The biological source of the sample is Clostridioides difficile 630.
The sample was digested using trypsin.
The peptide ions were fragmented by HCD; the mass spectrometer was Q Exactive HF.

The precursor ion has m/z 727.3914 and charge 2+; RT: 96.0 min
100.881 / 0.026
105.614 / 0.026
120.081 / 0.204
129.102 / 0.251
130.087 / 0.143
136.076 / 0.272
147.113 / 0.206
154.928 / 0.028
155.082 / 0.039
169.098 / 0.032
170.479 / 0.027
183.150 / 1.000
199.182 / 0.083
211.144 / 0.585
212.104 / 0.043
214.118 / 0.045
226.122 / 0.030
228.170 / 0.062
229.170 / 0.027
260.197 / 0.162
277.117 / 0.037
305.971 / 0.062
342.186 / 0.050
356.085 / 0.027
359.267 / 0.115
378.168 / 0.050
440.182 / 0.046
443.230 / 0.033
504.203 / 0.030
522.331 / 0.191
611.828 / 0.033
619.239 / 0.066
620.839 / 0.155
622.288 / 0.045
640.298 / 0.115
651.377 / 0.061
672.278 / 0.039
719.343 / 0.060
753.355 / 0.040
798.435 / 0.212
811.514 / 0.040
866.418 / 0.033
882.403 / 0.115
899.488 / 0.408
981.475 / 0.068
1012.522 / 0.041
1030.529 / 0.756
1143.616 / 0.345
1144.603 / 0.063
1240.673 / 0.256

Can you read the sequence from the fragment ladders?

At charge 2+, a precursor m/z of 727.3914 gives a neutral mass of 1452.768 Da.

In the y series, reading runs from the C-terminus and begins at water plus a proton (19.018):
y1 147.113: +128.095 = K
y2 260.197: +113.084 = L/I
y3 359.267: +99.070 = V
y4 522.331: +163.064 = Y
y5 651.377: +129.046 = E
y6 798.435: +147.058 = F
y7 899.488: +101.053 = T
y8 1030.529: +131.041 = M
y9 1143.616: +113.087 = L/I
y10 1240.673: +97.057 = P
Whole peptide (MH+) minus the last y ion: 213.10 = possibly N + V (order not shown)

The steps fix <213.10>PLMTFEYVLK, where a mass stands for residues that they leave open. Each L may be isoleucine.

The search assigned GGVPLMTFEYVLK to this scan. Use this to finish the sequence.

The gap of 213.10 is GGV, calculated 213.111.
The whole peptide comes to 1452.769 Da, against 1452.768 measured.

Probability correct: 0.99
Interpreted peaks: imm F (120.081) | y(1)-H2O (129.102) | y(1)-NH3 (130.087) | imm Y (136.076) | y(1) (147.113) | int PL-CO (183.150) | int PL (211.144) | b(3) (214.118) | y(2) (260.197) | int FE (277.117) | int PLM (342.186) | y(3) (359.267) | int TFE (378.168) | int FEY (440.182) | int PLMT (443.230) | y(4) (522.331) | y(10)-H2O 2+ (611.828) | y(10) 2+ (620.839) | y(5) (651.377) | int PLMTFE (719.343) | y(6) (798.435) | y(7) (899.488) | y(8)-H2O (1012.522) | y(8) (1030.529) | y(9) (1143.616) | y(10) (1240.673)